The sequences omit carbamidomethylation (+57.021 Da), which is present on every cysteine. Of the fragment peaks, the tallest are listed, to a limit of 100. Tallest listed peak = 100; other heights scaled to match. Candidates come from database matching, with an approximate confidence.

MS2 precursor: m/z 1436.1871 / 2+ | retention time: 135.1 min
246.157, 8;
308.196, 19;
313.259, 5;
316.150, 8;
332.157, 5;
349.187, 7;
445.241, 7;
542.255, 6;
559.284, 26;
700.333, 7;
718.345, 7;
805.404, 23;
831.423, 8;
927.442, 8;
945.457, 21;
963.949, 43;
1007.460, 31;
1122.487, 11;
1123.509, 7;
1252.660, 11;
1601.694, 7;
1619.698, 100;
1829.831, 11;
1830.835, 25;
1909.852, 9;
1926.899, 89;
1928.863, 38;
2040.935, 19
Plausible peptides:
1. GELSPSFLNPPLPPSTDDSDLSTEEAR, probability 0.90
Mods: none
Precursor mass error: +4.8 ppm
Matched intensity: 83%
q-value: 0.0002
Explained peaks:
246.157  y2
805.404  y7
1007.460  y9
1122.487  y10
1619.698  y15
1829.831  y17
1926.899  y18
963.949  y18^2
2040.935  y19
718.345  b7
831.423  b8
945.457  b9
1252.660  b12
1601.694  y15-H2O
1909.852  y18-NH3
700.333  b7-H2O
927.442  b9-H2O
308.196  int(PPL)
316.150  int(SDL)
445.241  int(PSFL)
559.284  int(PSFLN)

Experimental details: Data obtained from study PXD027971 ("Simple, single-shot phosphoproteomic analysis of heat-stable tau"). Organisms in this study: Macaca mulatta and Rattus norvegicus. The sample was digested using trypsin. Which instrument? Q Exactive.